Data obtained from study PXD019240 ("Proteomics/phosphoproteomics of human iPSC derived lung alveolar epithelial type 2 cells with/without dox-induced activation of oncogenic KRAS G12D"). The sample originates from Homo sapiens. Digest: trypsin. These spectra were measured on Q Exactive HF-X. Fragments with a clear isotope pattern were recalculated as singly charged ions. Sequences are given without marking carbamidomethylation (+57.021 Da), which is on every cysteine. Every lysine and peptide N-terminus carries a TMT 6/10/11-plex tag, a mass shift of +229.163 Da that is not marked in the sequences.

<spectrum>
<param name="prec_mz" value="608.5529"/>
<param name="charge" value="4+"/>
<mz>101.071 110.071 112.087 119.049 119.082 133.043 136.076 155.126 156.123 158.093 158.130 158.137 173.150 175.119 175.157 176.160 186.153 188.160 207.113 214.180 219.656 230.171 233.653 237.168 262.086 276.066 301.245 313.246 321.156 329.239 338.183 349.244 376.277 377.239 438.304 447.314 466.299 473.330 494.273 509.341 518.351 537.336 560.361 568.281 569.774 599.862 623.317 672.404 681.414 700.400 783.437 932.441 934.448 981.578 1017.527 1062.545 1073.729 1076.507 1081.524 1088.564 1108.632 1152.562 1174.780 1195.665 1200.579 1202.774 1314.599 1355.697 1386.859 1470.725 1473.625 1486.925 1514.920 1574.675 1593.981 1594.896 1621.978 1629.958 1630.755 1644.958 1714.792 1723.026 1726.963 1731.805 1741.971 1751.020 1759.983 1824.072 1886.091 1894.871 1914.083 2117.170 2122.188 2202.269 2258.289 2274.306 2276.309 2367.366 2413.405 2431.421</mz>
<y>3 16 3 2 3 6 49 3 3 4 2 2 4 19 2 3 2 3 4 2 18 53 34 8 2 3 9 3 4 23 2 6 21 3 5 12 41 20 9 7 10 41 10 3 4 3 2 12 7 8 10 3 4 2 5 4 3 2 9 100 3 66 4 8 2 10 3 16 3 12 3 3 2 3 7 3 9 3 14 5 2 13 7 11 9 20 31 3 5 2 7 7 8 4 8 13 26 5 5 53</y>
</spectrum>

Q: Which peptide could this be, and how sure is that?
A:
  VHAYTCDCSQKEGVYR (confidence 99%)

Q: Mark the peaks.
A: 175.12 y1 +R, 338.18 y2 +Y, 494.27 y4 +GV, 623.32 y5 +E, 1108.63 y7 +QK, 1195.67 y8 +S, 1355.70 y9 +C, 1470.73 y10 +D, 1630.76 y11 +C, 1731.81 y12 +T, 1894.87 y13 +Y, 329.24 b1 +V, 466.30 b2 +H, 233.65 b2++, 537.34 b3 +A, 700.40 b4 +Y, 1076.51 b7 +TCD, 158.09 y1-NH3, 321.16 y2-NH3, 1714.79 y12-NH3, 783.44 b5-H2O, 301.25 a1, 438.30 a2, 509.34 a3, 672.40 a4, 101.07 Q immonium, 110.07 H immonium, 112.09 R-NH3 immonium, 133.04 C(cam) immonium, 136.08 Y immonium, 230.17 intact tag